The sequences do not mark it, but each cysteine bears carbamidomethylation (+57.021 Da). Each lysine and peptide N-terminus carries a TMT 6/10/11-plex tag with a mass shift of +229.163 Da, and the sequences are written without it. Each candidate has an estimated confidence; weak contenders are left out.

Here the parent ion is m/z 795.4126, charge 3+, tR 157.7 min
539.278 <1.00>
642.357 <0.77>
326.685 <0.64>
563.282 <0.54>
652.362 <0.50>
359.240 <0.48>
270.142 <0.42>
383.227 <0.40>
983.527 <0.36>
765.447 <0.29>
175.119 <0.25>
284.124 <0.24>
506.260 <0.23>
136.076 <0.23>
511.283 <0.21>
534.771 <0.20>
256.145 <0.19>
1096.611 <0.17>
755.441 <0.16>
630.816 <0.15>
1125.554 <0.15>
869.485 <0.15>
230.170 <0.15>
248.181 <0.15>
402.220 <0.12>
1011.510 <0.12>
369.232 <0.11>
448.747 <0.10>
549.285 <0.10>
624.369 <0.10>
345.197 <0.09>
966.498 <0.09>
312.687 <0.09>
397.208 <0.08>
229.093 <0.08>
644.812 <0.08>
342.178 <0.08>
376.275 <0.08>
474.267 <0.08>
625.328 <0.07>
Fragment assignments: y(1)+ 175.119, y(3)+ 359.240, y(4)+ 474.267, y(6)+ 642.357, y(7)+ 755.441, y(8)+ 869.485, y(9)+ 983.527, y(10)+ 1096.611, b(1)+ 345.197, b(2)+ 402.220, b(3)+ 539.278, b(3)++ 270.142, b(4)+ 652.362, b(4)++ 326.685, b(5)+ 765.447, b(5)++ 383.227, b(6)++ 448.747, b(7)+ 1011.510, b(7)++ 506.260, b(8)++ 534.771, b(9)+ 1125.554, b(9)++ 563.282, b(10)++ 644.812, y(6)-NH3+ 625.328, y(9)-NH3+ 966.498, a(3)+ 511.283, a(4)+ 624.369, internal NN 229.093, internal PAD 284.124, internal INN 342.178, internal LPAD 397.208, immonium Y 136.076, cleaved tag 230.170
First choice: DGHLLMDGGYINNLPADIAR, very high, 99%
Mods: only the fixed ones; Chemical formula: C101[13C]4H167N28[15N]O32S; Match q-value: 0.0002; Species: Homo sapiens; Precursor neutral mass: 2383.216 Da

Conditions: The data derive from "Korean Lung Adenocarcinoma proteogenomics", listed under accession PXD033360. Origin (species): Homo sapiens. Sample details: material: lung tissue; clinical group: never-smoker lung adenocarcinoma without EGFR or ALK alteration; extract: tryptic peptides, high-pH reversed-phase fraction, global proteome; fraction: 10. Proteolytic enzyme: trypsin. Fragmentation was carried out by HCD, with Q Exactive as the instrument.